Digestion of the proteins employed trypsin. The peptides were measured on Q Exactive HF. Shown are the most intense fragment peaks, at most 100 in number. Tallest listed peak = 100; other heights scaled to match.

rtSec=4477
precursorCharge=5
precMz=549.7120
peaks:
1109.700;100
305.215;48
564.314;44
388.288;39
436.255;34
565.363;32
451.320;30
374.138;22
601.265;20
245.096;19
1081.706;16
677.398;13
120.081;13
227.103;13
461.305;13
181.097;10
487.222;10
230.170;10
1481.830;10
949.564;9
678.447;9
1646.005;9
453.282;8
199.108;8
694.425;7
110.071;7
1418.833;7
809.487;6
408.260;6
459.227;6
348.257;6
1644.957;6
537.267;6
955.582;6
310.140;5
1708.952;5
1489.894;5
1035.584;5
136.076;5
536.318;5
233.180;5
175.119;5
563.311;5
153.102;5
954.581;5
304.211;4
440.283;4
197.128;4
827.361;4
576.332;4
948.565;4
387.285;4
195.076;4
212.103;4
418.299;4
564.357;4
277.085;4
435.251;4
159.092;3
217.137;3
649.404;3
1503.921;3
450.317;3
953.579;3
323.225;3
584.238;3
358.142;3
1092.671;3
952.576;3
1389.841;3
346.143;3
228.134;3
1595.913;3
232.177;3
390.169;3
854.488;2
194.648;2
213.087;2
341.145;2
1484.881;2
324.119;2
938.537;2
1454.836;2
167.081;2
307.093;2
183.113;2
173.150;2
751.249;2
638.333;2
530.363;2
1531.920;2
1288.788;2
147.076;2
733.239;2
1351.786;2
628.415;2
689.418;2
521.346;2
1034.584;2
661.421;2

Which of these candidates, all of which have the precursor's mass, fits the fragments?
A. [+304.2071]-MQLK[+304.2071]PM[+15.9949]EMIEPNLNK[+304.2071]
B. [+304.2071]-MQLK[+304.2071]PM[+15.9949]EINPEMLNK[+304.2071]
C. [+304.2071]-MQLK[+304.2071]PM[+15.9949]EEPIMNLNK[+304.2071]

[+304.2071]-MQLK[+304.2071]PM[+15.9949]EINPEMLNK[+304.2071], candidate B. Number of matched b and y ions: 8 for A, 12 for B and 9 for C.

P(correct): 99%
Labelled peaks: 1109.700 (b4) | 305.215 (whole tag) | 564.314 (b2) | 436.255 (b1) | 565.363 (y2) | 451.320 (y1) | 374.138 (internal PM[+15.9949]E) | 601.265 (internal PM[+15.9949]EIN) | 1081.706 (a4) | 677.398 (b3) | 487.222 (internal PM[+15.9949]EI) | 678.447 (y3) | 1418.833 (b7-CH4SO) | 809.487 (y4) | 408.260 (a1) | 1035.584 (y6) | 536.318 (a2) | 649.404 (a3) | 358.142 (internal PEM) | 1092.671 (b4-NH3) | 1595.913 (b8) | 390.169 (internal M[+15.9949]EI) | 341.145 (internal NPE) | 938.537 (y5) | 1531.920 (b8-CH4SO) | 1034.584 (y12(2+)) | 661.421 (y3-NH3)